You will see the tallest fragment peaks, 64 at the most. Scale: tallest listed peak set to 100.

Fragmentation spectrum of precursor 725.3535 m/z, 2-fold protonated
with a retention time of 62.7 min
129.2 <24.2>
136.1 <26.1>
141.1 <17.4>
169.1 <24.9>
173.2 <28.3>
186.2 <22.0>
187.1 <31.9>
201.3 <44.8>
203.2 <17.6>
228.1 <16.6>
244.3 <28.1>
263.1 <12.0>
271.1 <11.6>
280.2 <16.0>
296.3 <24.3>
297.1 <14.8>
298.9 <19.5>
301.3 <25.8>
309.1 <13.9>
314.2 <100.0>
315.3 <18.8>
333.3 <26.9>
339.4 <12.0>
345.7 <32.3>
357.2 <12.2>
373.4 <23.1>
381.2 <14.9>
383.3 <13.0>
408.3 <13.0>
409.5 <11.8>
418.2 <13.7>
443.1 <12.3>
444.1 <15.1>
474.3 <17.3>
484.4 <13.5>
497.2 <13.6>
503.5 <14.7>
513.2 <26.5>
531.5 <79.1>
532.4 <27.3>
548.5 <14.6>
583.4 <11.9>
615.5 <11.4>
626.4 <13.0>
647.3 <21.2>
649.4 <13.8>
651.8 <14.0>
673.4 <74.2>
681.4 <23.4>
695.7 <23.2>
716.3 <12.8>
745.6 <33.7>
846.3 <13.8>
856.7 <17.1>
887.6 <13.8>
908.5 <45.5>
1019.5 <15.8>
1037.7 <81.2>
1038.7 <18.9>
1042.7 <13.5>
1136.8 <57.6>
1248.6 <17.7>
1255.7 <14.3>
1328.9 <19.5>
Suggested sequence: NAQVEYVDPTWK
Match probability: 0.99
Molecular formula: C66H96N16O21
Bond coverage: 7 of 11
Protein match: peptidylprolyl isomerase (DR_0071, Q9RY79)
Observed mass: 1448.692 Da
Residues whose order the peaks leave open: N1-A2, V7-D8, P9-T10, W11-K12
Marked peaks:
314.2  b3
1037.7  y8
531.5  y4
1136.8  y9
908.5  y7
745.6  y6
532.4  y4 13C
333.3  y2
136.1  Y immonium
169.1  b2-NH3
296.3  b3-H2O
129.2  y1-H2O
373.4  y6²⁺
186.2  b2
1038.7  y8 13C

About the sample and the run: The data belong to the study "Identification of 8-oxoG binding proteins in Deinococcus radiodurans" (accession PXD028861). The sample was prepared from Deinococcus radiodurans R1 = ATCC 13939 = DSM 20539. Proteins were subjected to digestion with trypsin. Ion dissociation was performed by HCD. Low-resolution MS/MS; allow 0.5 m/z on fragment masses.